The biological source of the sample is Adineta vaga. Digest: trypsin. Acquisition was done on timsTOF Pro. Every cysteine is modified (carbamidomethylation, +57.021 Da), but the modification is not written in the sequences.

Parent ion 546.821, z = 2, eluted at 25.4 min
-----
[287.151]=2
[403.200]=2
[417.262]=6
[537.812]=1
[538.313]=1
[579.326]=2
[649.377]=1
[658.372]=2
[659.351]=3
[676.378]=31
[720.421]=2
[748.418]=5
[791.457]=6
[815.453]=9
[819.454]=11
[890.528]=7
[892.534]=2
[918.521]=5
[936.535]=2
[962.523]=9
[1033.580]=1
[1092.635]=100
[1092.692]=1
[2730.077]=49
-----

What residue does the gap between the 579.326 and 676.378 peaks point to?
With a residue mass of 97.053, proline (P) matches the gap of 97.052.

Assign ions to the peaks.
579.326 y(5) | 676.378 y(6) | 417.262 b(3) | 748.418 b(6) | 819.454 b(7) | 918.521 b(8) | 659.351 y(6)-NH3 | 815.453 y(7)-NH3 | 962.523 y(8)-NH3 | 720.421 a(6) | 791.457 a(7) | 890.528 a(8) | 537.812 parent-H2O(2+) | 538.313 parent-NH3(2+) | 1092.635 parent | 403.200 int(PYAA)

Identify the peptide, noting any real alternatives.
IFRPYAAVR, 99%

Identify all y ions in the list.
y5 and y6.

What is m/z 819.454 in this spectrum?
That peak, m/z 819.454, is b(7): the first 7 residues (IFRPYAA), charge 1+.

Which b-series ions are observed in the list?
b3, b6, b7 and b8.

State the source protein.
Amine oxidase (IZO911_LOCUS7460, A0A819NBG0, Adineta steineri), residues 196 to 204; the same sequence is also encoded elsewhere (other genes: 6).